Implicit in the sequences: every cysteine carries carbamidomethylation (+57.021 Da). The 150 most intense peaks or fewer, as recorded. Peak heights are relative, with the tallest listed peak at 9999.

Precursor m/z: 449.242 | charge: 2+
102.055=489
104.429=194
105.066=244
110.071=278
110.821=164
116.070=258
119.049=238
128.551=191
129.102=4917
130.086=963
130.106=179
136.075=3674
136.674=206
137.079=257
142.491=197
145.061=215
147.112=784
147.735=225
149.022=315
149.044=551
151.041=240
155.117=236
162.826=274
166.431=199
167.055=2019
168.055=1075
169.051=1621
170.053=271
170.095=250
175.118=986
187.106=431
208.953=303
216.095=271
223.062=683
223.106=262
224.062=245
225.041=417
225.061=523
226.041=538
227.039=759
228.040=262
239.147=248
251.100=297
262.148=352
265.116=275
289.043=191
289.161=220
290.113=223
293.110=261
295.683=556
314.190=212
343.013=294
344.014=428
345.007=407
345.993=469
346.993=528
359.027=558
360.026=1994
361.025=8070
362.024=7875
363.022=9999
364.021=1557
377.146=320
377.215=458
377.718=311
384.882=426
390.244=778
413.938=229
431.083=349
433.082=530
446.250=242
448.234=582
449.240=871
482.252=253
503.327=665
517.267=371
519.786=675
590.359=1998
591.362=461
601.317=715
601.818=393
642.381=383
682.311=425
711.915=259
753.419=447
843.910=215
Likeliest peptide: GSYSIKSR (high)
Modified residues: none; Monoisotopic mass: 896.4716 Da; Matched intensity: 17%; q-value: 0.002; Protein's organism: Homo sapiens
Annotation: 175.118: y1, 262.148: y2, 390.244: y3, 503.327: y4, 590.359: y5, 295.683: y5(2+), 753.419: y6, 377.215: y6(2+), 145.061: b2, 290.113: b3-18, 377.146: b4-18, 449.240: parent(2+), 136.075: immonium Y, 137.079: immonium Y 13C, 377.718: y6(2+) 13C, 591.362: y5 13C

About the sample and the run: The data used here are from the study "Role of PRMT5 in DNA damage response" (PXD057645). Taxonomy: Homo sapiens. Sample details: treatment: untreated. The proteins were cleaved with trypsin. Instrument and fragmentation method: Orbitrap Exploris 240, HCD.